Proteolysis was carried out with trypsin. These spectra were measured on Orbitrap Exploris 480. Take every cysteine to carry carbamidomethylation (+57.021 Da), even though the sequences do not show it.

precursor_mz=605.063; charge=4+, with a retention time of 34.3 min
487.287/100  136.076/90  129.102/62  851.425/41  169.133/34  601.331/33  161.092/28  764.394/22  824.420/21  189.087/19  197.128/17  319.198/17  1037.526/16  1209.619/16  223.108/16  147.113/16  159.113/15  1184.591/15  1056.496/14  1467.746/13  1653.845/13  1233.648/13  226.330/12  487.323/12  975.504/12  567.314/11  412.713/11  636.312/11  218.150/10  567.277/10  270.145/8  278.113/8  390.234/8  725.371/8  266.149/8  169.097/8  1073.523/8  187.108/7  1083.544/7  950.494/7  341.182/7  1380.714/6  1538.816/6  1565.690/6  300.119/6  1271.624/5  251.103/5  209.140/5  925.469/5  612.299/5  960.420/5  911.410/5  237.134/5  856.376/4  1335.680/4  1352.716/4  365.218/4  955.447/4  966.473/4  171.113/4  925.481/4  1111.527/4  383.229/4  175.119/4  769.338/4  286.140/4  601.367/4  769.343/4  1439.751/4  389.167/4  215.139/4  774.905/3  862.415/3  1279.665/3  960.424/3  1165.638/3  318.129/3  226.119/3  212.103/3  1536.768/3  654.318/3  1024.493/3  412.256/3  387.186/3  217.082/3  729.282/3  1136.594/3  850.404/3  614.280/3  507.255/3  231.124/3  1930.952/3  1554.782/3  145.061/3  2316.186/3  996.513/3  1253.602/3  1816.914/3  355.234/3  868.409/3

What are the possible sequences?
TSEAKHDSSLKPVSVSYNPATAK
Confidence: very high, 99%
Competing matches: none in contention

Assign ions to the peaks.
- y1-H2O, 129.102
- immonium Y, 136.076
- y1, 147.113
- a2, 161.092
- internal PA, 169.097
- internal PV-CO, 169.133
- y4-NH3^2, 187.108
- b2, 189.087
- internal PV, 197.128
- internal NP, 212.103
- internal SE, 217.082
- y2, 218.150
- internal SY-CO, 223.108
- internal SY, 251.103
- internal PAT, 270.145
- internal YN, 278.113
- b3-H2O, 300.119
- b3, 318.129
- y3, 319.198
- internal PATA, 341.182
- internal PVSV, 383.229
- b4, 389.167
- y4, 390.234
- internal KPVS, 412.256
- y5, 487.287
- y6, 601.331
- b6-H2O, 636.312
- b6, 654.318
- b14-H2O^2, 725.371
- y7, 764.394
- b7, 769.343
- b15-H2O^2, 774.905
- y8, 851.425
- b8, 856.376
- y9, 950.494
- y10, 1037.526
- b10, 1056.496
- y11, 1136.594
- b11, 1184.591
- y12, 1233.648
- a13, 1352.716
- b13, 1380.714
- a14, 1439.751
- b14, 1467.746
- b16, 1653.845
- b17, 1816.914
- b18, 1930.952
- y22, 2316.186

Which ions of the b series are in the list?
b2, b3, b4, b6, b7, b8, b10, b11, b13, b14, b16, b17 and b18.

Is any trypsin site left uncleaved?
After K5; 1 in total.

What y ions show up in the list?
y1, y2, y3, y4, y5, y6, y7, y8, y9, y10, y11, y12 and y22.

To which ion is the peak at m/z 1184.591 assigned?
m/z 1184.591 = b11; the first 11 residues (TSEAKHDSSLK), charge 1+.